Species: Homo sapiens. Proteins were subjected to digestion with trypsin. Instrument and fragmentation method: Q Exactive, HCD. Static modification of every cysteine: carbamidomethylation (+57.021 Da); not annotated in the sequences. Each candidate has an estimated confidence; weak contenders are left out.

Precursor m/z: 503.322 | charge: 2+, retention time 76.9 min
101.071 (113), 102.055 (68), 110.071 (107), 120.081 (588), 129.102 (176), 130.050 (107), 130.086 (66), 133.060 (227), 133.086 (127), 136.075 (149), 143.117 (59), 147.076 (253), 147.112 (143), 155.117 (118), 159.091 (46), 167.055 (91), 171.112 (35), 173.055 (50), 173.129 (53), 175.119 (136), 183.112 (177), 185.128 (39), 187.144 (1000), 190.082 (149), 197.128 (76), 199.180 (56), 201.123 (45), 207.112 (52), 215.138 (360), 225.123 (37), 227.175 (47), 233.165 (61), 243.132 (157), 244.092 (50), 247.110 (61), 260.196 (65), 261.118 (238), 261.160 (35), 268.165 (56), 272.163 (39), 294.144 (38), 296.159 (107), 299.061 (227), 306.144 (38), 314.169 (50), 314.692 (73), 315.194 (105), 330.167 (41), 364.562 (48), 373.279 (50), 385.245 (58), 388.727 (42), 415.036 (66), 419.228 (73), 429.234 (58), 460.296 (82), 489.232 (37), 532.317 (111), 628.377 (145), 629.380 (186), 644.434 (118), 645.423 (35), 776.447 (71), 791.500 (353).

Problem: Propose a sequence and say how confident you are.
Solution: TLFSALLIK, 0.99

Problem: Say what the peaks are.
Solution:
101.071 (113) unknown, 102.055 (68) unknown, 110.071 (107) unknown, 120.081 (588) imm. F, 129.102 (176) y1-18, 130.050 (107) unknown, 130.086 (66) y1-17, 133.060 (227) unknown, 133.086 (127) unknown, 136.075 (149) unknown, 143.117 (59) unknown, 147.076 (253) unknown, 147.112 (143) y1, 155.117 (118) unknown, 159.091 (46) unknown, 167.055 (91) unknown, 171.112 (35) unknown, 173.055 (50) unknown, 173.129 (53) unknown, 175.119 (136) unknown, 183.112 (177) unknown, 185.128 (39) unknown, 187.144 (1000) a2, 190.082 (149) unknown, 197.128 (76) b2-18, 199.180 (56) unknown, 201.123 (45) unknown, 207.112 (52) unknown, 215.138 (360) b2, 225.123 (37) unknown, 227.175 (47) unknown, 233.165 (61) unknown, 243.132 (157) unknown, 244.092 (50) unknown, 247.110 (61) unknown, 260.196 (65) y2, 261.118 (238) unknown, 261.160 (35) unknown, 268.165 (56) unknown, 272.163 (39) unknown, 294.144 (38) unknown, 296.159 (107) unknown, 299.061 (227) unknown, 306.144 (38) int. FSA, 314.169 (50) unknown, 314.692 (73) unknown, 315.194 (105) unknown, 330.167 (41) unknown, 364.562 (48) unknown, 373.279 (50) y3, 385.245 (58) int. SALL, 388.727 (42) unknown, 415.036 (66) unknown, 419.228 (73) int. LFSA, 429.234 (58) unknown, 460.296 (82) unknown, 489.232 (37) unknown, 532.317 (111) unknown, 628.377 (145) unknown, 629.380 (186) unknown, 644.434 (118) y6, 645.423 (35) unknown, 776.447 (71) unknown, 791.500 (353) y7.

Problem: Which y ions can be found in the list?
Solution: y1, y2, y3, y6 and y7.

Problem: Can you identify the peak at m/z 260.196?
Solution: It is y2 at m/z 260.196: the last 2 residues (IK), charge 1+.